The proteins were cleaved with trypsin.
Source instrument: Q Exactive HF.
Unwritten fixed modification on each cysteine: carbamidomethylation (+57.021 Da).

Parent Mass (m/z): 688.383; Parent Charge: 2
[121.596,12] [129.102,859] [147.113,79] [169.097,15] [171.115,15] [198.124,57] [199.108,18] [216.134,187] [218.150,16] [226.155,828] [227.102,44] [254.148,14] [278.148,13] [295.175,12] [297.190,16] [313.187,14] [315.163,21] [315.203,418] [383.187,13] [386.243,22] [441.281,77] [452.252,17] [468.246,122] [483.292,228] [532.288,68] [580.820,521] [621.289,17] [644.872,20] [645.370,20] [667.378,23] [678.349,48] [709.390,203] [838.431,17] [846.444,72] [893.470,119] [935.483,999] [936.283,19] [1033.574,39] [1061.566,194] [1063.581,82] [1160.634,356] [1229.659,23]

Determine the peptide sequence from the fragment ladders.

In neutral form, the 2+ precursor at m/z 688.383 has a mass of 1374.751 Da.

Start at 19.018 (water plus a proton) and follow the y series from the C-terminus:
y1 147.113: +128.095 = K
y2 218.150: +71.037 = A
y3 315.203: +97.053 = P
y4 386.243: +71.040 = A
y5 483.292: +97.049 = P
y7 709.390: +226.098 = possibly E + P
y8 838.431: +129.041 = E
y9 935.483: +97.052 = P
y10 1063.581: +128.098 = K
y11 1160.634: +97.053 = P
Taking the last y ion from MH+ leaves 215.12 = possibly K + S

b ladder, starting at 1.007 for a proton, read from the N-terminus:
b2 216.134: +215.127 = possibly K + S
b3 313.187: +97.053 = P
b4 441.281: +128.094 = K
b6 667.378: +226.097 = possibly E + P
b8 893.470: +226.092 = possibly E + P
b10 1061.566: +168.096 = possibly A + P
b12 1229.659: +168.093 = possibly A + P
How far from the last b ion to MH+ minus water? 128.09 = K

From these steps alone: [gap 215.127]PKPE[gap 226.092]PAPAK.

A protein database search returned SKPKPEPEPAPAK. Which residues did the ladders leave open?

Gap 215.127 -> SK (215.127)
Gap 226.092 -> PE (226.095)
Total: 1374.751 Da calculated, 1374.751 Da from the precursor.

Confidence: 0.99
Assignments: 129.102 -> y1-H2O | 147.113 -> y1 | 169.097 -> int(PA) | 198.124 -> b2-H2O | 199.108 -> b2-NH3 | 216.134 -> b2 | 218.150 -> y2 | 226.155 -> int(KP) | 227.102 -> int(PE) | 295.175 -> b3-H2O | 297.190 -> y3-H2O | 313.187 -> b3 | 315.203 -> y3 | 386.243 -> y4 | 441.281 -> b4 | 452.252 -> int(PKPE) | 468.246 -> y9^2 | 483.292 -> y5 | 532.288 -> y10^2 | 580.820 -> y11^2 | 621.289 -> int(PEPEPA) | 644.872 -> y12^2 | 645.370 -> y12^2 M+1 | 667.378 -> b6 | 678.349 -> int(PKPEPE) | 709.390 -> y7 | 838.431 -> y8 | 893.470 -> b8 | 935.483 -> y9 | 1033.574 -> a10 | 1061.566 -> b10 | 1063.581 -> y10 | 1160.634 -> y11 | 1229.659 -> b12